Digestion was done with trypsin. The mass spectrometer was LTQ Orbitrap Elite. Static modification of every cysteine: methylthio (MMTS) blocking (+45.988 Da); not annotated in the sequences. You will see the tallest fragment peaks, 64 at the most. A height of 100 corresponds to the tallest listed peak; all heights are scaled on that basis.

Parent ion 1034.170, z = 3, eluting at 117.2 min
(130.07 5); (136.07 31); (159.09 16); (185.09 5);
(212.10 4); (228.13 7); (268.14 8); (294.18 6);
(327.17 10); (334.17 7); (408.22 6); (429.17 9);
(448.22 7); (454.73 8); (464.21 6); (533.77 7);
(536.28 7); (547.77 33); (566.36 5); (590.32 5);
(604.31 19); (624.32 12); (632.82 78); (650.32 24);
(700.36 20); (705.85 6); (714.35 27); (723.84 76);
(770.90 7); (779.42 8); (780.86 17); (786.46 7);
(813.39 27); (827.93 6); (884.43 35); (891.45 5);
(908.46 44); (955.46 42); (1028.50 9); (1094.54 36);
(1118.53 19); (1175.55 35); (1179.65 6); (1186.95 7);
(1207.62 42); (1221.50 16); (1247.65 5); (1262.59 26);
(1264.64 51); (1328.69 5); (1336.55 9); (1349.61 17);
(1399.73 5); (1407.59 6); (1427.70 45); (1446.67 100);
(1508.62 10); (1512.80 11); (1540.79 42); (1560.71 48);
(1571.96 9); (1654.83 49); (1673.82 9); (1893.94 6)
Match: (ac)-QRPGQGLEWIGRIAPGSGSTYYNEM(ox)FK (0.20) or (ac)-QRPGQGLEWIGRIAP(ox)GSGSTYYNEMFK (0.20)
The site of the modification is ambiguous.
Observed mass: 3099.488 Da
Peak identities, assuming the first:
- 136.07: Imm-Y
- 159.09: Imm-W
- 294.18: y2
- 327.17: b2
- 454.73: b8^2+
- 547.77: b9^2+
- 604.31: b10^2+
- 624.32: b11-NH3^2+
- 632.82: b11^2+
- 779.42: b7
- 908.46: b8
- 1094.54: b9
- 1207.62: b10
- 1264.64: b11